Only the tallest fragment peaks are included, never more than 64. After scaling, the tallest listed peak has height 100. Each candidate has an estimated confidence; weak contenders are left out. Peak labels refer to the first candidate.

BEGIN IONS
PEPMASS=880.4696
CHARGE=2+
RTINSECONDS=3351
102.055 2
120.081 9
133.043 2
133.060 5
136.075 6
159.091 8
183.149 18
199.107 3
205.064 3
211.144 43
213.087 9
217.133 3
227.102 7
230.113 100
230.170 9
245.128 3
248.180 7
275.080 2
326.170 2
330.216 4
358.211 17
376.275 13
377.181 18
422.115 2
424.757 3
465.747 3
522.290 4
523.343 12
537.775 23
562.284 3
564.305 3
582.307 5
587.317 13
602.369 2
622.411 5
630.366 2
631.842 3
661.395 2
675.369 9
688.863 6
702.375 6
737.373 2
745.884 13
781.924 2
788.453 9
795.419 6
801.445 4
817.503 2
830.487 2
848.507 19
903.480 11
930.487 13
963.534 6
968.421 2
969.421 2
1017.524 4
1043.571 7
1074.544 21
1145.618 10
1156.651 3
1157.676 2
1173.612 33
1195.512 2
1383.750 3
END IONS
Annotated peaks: 133.060 is y1; 230.113 is y2; 377.181 is y3; 587.317 is y5; 562.284 is b3; 675.369 is b4; 788.453 is b5; 903.480 is b6; 1017.524 is b7; 1074.544 is b8; 1173.612 is b9; 1383.750 is b11; 213.087 is y2-NH3; 1145.618 is a9; 183.149 is internal PL-CO; 211.144 is internal PL; 217.133 is internal FP-CO; 245.128 is internal FP; 358.211 is internal PLF; 120.081 is imm. F; 133.043 is imm. C(cam); 230.170 is tag ion
Likeliest peptide: [TMT6plex]-AC[Carbamidomethyl]TLLDNGVPLFPN
Reliability: high
Modified residues: a TMT 6/10/11-plex tag on the N-terminus and carbamidomethylation on C2; Elemental formula: C76[13C]4H127N18[15N]O23S; Precursor error: +3.9 ppm; Cleavages seen: 10 of 13; Protein: Lysine--tRNA ligase (lysS, A0ABX6NL36); Protein's organism: Oceanidesulfovibrio marinus; Neutral mass: 1758.925 Da; Specificity: one end was not made by the enzyme; Order taken from the database: A1-T3, P10-L11

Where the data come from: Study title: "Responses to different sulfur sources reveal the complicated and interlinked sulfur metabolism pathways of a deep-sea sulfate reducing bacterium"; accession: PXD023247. Taxonomy: Oceanidesulfovibrio marinus. Sample conditions: run type: fraction series; strain: CS1; material: cells. The peptides come from proteins digested with trypsin. Instrument used: Q Exactive Plus. Fragmentation used: HCD.